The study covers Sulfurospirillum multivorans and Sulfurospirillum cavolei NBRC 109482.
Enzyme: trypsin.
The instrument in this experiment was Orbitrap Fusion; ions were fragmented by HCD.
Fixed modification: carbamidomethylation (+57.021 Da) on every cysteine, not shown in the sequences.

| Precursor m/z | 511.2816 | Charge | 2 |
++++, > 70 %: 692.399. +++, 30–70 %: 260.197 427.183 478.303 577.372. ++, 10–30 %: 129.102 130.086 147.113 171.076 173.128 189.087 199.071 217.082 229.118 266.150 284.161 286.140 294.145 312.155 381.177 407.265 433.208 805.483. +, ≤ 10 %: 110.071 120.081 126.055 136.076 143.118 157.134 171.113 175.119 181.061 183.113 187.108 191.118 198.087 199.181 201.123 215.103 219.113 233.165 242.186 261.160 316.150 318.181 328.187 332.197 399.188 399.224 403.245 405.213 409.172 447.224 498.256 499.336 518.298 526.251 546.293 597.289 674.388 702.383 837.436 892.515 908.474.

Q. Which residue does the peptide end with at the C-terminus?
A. Residue: lysine (K).

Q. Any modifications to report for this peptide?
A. Modifications to report: none.

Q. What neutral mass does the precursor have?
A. The expression (m/z − 1.00728) × 2 evaluates to 1020.549 Da.

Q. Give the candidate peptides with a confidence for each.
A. ESIDVAFLK (high)

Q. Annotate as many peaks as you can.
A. F immonium 120.081; y1-H2O 129.102; y1-NH3 130.086; internal VA-CO 143.118; y1 147.113; internal VA 171.113; internal SI-CO 173.128; internal SI-H2O 183.113; internal DV-CO 187.108; a2 189.087; internal AF-CO 191.118; b2-H2O 199.071; internal SI 201.123; internal DV 215.103; b2 217.082; internal AF 219.113; internal ID 229.118; internal FL-CO 233.165; y2-H2O 242.186; y2 260.197; internal FL 261.160; internal DVA 286.140; b3-H2O 312.155; internal SID 316.150; internal VAF 318.181; internal IDV 328.187; internal AFL 332.197; internal IDVA 399.224; y7 2+ 403.245; y3 407.265; b4-H2O 427.183; internal DVAF 433.208; y4 478.303; b5-H2O 526.251; y5 577.372; b6-H2O 597.289; y6-H2O 674.388; y6 692.399; y7 805.483; y8 892.515

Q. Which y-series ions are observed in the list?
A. y1, y2, y3, y4, y5, y6, y7 and y8.